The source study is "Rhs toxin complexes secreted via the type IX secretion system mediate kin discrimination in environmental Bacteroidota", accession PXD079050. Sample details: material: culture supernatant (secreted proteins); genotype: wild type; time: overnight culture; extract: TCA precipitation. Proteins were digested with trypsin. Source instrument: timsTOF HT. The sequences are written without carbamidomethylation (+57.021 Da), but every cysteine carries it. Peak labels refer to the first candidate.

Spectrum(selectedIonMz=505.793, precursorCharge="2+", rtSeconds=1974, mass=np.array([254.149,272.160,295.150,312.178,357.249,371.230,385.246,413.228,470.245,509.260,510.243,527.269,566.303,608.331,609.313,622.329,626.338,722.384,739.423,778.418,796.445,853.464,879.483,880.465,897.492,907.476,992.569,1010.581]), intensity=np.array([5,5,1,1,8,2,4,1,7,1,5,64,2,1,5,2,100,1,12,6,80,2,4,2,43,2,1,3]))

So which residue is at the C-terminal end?
R (arginine).

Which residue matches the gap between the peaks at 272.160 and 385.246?
Gap of 113.086 observed, consistent with residue mass 113.084 for leucine or isoleucine (L/I).

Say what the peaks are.
y2 +HR 312.178; y3 +T 413.228; y4 +G 470.245; y5 +G 527.269; y6 +V 626.338; y7 +I 739.423; y8 +G 796.445; y9 +T 897.492; b3 +ITG 272.160; b4 +I 385.246; y2-NH3 295.150; y5-H2O 509.260; y5-NH3 510.243; y6-H2O 608.331; y6-NH3 609.313; y9-H2O 879.483; y9-NH3 880.465; b3-H2O 254.149; a4 357.249; precursor 1010.581; TGIV internal 371.230

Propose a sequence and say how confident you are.
ITGIVGGTHR
Conf.: secure

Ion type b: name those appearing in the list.
b3 and b4.

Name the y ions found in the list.
y2, y3, y4, y5, y6, y7, y8 and y9.

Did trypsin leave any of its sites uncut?
None were missed.

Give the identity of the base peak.
The peak at m/z 626.338 is the ion y6, which here means the last 6 residues (VGGTHR), charge 1+.